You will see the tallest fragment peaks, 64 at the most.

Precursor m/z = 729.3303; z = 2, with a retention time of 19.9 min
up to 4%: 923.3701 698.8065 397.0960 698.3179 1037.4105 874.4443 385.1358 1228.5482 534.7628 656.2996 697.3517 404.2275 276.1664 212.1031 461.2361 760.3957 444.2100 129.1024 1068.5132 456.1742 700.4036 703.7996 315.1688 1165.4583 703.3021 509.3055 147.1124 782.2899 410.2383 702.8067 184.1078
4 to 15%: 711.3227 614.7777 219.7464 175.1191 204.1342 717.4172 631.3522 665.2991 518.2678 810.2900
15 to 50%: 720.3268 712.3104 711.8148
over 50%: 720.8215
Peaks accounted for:
y1 +R: 175.1191
y2 +T: 276.1664
y3 +Q: 404.2275
y4 +N: 518.2678
y5 +L: 631.3522
y6 +E: 760.3957
y7 +N: 874.4443
y8 +H[Carbamidomethyl]: 1068.5132
y8++: 534.7628
y9 +C[Carbamidomethyl]: 1228.5482
y9++: 614.7777
y10++ +T: 665.2991
y10-H2O++: 656.2996
b2-H2O: 212.1031
b6-NH3: 810.2900
b7-NH3: 923.3701
b8-NH3: 1037.4105
b9-NH3: 1165.4583
precursor-H2O++: 720.3268
precursor-NH3++: 720.8215
Rank 1: QTC[Carbamidomethyl]H[Carbamidomethyl]NELNQTR
Probability: 0.90
Mods: carbamidomethylation on C3 and carbamidomethylation on H4 | Explained intensity: 67% | Backbone bonds with an ion: 10 of 10 | Measured neutral mass: 1456.646 Da | Order not shown by the fragments: none

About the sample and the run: Origin (species): Drosophila melanogaster. Sample details: material: flight muscle. Proteins were proteolysed with trypsin. Precursors were fragmented using HCD; instrument: Q Exactive HF.